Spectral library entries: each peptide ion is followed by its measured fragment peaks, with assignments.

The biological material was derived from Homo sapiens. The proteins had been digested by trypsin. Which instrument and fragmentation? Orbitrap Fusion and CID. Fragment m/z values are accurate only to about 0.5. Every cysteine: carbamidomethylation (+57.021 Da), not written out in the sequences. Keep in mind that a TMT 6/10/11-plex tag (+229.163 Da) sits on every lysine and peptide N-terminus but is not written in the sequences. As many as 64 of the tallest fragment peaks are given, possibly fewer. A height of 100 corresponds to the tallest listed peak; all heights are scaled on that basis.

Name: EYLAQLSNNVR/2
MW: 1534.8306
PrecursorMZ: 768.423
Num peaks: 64
230.20 11
331.20 11 a(1)
359.16 21 b(1)
376.27 15
494.24 9 a(2)
522.22 27 b(2)
589.35 17 y(5) or y(10) 2+
607.44 12
620.33 8
631.81 12
635.31 37 b(3)
636.43 10 b(3) 13C
662.28 8
691.10 12
702.31 33 y(6)
704.11 8
705.07 9
706.37 35 b(4)
708.30 13
711.66 8
714.97 16
716.18 11
718.46 9
722.37 9
723.33 12
724.47 19
727.88 11
730.23 9
732.40 32
733.67 13
736.40 48
737.77 11
741.03 14
742.01 16
743.82 9
744.94 17
747.13 95
750.34 26
751.31 18
752.34 14
753.51 24
755.23 26
756.86 14
759.62 100 precursor-H2O 2+
813.22 10 y(7)-NH3
830.26 18 y(7)
834.26 34 b(5)
835.34 8 b(5) 13C
901.24 41 y(8)
947.37 19 b(6)
1014.29 34 y(9)
1034.33 12 b(7)
1073.71 11
1074.76 10
1177.39 41 y(10)
1178.63 10
1262.42 8 b(9)
1306.43 14
1361.54 13 b(10)
1377.56 20
1378.61 36
1379.59 23
1380.53 24
1381.98 35
Match probability: 99%

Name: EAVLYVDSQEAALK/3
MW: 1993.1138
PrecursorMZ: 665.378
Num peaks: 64
230.39 2
329.43 2
375.49 2
376.48 49 y(1)
377.58 4 y(1) 13C
403.65 2
416.30 2
442.46 2
453.14 3
471.75 3
475.46 2
488.61 3 y(7) 2+
489.86 37
498.03 3
529.45 3 b(3)
531.48 3
542.82 4
554.03 3 b(8) 2+
560.50 14 y(3)
561.59 3 y(3) 13C
602.35 3
609.16 2
613.54 2 y(4)-H2O
617.73 9 b(9) 2+
629.65 2
630.47 2
631.89 15
635.43 4
639.17 3
640.86 3
642.46 8 b(4)
643.69 3
644.83 3
647.46 4
650.38 2
651.44 2
653.45 3
673.40 3
682.55 30 b(10) 2+
709.17 4
712.85 3
715.38 2
718.04 50 b(11) 2+
724.17 3
741.18 2
744.60 4
752.66 4
753.72 100 b(12) 2+
760.25 9 y(5)
761.29 2 y(5) 13C
762.17 3
765.35 2
776.41 14
801.44 2
805.53 11 b(5)
810.20 62 b(13) 2+
832.96 3
853.99 4
904.31 12 b(6)
905.75 4
918.99 2
920.07 3
1019.26 3
1106.28 2
Match probability: 99%

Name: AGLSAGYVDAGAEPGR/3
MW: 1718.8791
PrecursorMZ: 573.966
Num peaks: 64
329.25 59 y(3)
330.23 9
360.23 5
376.37 7
386.82 4 y(8) 2+
400.56 22
411.35 4
425.47 34 b(7) 2+
436.44 8 y(9) 2+
458.33 44 y(4)
459.40 11 y(4) 13C
460.77 4
471.39 15 b(3)
474.97 56 b(8) 2+
482.28 5
486.11 4
501.17 8
506.26 4
515.89 11
523.62 23
525.66 9
529.36 23 y(5)
532.46 21 b(9) 2+
536.32 10
538.04 26
540.29 5
541.37 13
542.39 14
543.69 13
545.25 5
546.40 5 y(11) 2+
547.26 8
548.23 6
550.77 4
553.12 73
556.11 7
559.08 63 b(10)-H2O 2+
561.73 9
562.73 13
565.02 17
567.86 8 b(10) 2+
586.31 61 y(6)
587.49 15 y(6) 13C
596.51 74 b(11) 2+
618.84 8
620.30 5
622.93 7
629.39 7 b(5)
632.03 100 b(12) 2+
647.72 4
657.29 13 y(7)
664.22 6
686.33 14 b(6)
687.63 11 b(13)-H2O 2+
696.46 66 b(13) 2+
719.31 6
723.28 4
772.74 57
829.38 6
849.50 34 b(7)
871.24 5
919.16 4
920.20 5
948.29 9
Match probability: 99%